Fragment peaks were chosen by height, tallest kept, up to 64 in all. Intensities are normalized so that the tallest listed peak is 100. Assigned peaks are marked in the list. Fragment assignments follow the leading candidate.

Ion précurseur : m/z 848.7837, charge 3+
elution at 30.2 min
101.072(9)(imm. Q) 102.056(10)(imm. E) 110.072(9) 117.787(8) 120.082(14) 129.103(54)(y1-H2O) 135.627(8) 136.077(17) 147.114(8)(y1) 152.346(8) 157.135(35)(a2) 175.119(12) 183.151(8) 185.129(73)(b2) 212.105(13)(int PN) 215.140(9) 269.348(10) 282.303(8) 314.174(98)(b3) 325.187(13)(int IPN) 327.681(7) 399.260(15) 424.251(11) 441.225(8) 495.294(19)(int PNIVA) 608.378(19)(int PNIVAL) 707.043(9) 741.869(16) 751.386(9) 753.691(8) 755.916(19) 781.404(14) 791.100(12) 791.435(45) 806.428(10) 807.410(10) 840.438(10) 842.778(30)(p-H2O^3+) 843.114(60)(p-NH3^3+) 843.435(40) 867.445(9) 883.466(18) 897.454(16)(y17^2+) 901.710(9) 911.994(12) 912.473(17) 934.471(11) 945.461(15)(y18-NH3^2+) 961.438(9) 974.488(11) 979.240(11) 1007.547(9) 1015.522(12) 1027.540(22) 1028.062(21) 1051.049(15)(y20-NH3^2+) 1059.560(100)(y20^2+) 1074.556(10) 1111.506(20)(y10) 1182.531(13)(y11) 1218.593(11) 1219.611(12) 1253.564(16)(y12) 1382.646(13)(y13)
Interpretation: LAEIPNIVALKEAAGSTDQM[Oxidation]SELK (90%)
PTMs: oxidation on M20
Error: +5.5 ppm
Share of listed intensity explained: 54%
Backbone bonds with an ion: 9 of 23
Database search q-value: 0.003
Observed mass: 2543.329 Da

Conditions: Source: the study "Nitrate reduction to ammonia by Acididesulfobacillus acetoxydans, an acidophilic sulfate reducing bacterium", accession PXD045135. The sample material stems from Acididesulfobacillus acetoxydans. The protease used was trypsin. Fragmentation by HCD; spectra measured on Orbitrap Exploris 480.